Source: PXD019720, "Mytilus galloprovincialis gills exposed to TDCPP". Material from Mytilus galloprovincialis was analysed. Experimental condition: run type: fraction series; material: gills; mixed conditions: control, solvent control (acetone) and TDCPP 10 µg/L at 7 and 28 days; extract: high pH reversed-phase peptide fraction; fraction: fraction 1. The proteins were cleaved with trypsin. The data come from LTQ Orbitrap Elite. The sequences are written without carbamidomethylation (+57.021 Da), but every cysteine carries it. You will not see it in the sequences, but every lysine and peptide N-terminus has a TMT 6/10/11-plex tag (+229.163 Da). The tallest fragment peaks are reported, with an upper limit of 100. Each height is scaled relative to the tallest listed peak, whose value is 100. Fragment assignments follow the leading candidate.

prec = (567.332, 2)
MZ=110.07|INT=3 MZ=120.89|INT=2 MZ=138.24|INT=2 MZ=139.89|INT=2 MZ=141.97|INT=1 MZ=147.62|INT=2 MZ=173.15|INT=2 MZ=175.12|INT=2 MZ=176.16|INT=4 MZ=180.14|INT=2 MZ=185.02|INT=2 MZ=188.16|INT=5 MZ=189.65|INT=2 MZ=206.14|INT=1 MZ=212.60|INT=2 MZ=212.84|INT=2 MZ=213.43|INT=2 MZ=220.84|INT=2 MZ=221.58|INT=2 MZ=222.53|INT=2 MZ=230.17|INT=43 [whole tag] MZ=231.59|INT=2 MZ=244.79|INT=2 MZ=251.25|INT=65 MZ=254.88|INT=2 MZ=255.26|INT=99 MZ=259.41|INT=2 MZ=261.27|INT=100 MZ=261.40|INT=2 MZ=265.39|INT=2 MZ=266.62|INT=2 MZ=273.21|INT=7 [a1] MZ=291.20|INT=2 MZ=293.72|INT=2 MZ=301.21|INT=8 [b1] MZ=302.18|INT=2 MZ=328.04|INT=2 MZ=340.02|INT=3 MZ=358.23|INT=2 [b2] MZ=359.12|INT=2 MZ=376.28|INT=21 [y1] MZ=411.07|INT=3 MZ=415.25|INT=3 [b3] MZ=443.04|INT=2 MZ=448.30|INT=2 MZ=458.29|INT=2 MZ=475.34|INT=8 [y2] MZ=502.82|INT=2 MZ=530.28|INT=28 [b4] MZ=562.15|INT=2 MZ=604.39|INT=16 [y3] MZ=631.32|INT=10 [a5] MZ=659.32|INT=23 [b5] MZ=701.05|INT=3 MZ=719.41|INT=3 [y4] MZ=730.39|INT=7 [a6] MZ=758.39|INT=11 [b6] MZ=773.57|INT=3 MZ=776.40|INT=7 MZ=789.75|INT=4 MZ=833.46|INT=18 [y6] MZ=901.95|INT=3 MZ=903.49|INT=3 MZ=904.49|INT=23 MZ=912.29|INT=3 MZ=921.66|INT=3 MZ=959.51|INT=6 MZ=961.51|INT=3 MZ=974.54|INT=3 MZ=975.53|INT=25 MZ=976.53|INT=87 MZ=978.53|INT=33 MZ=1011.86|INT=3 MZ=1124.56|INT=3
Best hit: AGGDEVK
Match confidence: near certain
Monoisotopic mass: 1132.6494 Da; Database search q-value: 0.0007; Source protein: Na(+)/H(+) exchange regulatory cofactor NHE-RF1 (MGAL_10B090183, A0A8B6EU84); Organism: Mytilus galloprovincialis